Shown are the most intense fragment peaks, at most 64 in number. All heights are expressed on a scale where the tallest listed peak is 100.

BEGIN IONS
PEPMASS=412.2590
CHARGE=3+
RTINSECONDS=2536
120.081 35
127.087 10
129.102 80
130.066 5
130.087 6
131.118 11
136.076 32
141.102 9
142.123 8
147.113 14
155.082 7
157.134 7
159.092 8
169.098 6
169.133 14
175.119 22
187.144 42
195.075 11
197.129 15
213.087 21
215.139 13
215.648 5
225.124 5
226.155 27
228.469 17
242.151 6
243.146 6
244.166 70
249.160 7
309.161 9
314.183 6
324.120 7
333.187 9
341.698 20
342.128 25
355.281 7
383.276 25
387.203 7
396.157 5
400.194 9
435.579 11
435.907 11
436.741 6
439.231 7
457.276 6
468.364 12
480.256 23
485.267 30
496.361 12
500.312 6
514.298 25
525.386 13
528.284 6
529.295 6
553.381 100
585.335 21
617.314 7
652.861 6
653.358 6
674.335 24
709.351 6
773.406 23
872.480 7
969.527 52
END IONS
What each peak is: 147.113: y1+, 244.166: y2+, 457.276: y5+, 514.298: y6+, 585.335: y7+, 341.698: y8++, 383.276: b3+, 496.361: b4+, 553.381: b5+, 129.102: y1-H2O+, 130.087: y1-NH3+, 226.155: y2-H2O+, 333.187: y8-NH3++, 127.087: b2-NH3++, 355.281: a3+, 468.364: a4+, 525.386: a5+, 439.231: internal PAGGGV
Proposed sequence: RLLLGPAGGGVPK
Chance of being right: 99%
Chemical formula: C56H99N17O14
Matched intensity: 43%
Bonds covered: 8 of 12
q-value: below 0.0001
From protein: Flt3-interacting zinc finger protein 1 (FIZ1, Q96SL8)
Protein positions: 292-304
Measured neutral mass: 1233.755 Da
Order not fixed by the main ion series: R1-L3, G9-V11
Looks chimeric with: LTLQPKPVVGHFSAR (4+), giving 175.119: y1+, 215.139: b2+, 480.256: y4+, 617.314: y5+, 674.335: y6+, 773.406: y7+, 872.480: y8+, 969.527: y9+

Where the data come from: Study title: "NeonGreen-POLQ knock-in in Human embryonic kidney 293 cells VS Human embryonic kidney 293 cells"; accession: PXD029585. Sample origin: Homo sapiens. The sample: strain: HEK-293T; material: nuclear extract; extract: mNeonGreen-Trap immunoprecipitation. The digestion used trypsin. How were the spectra acquired? On Orbitrap Exploris 480, using HCD.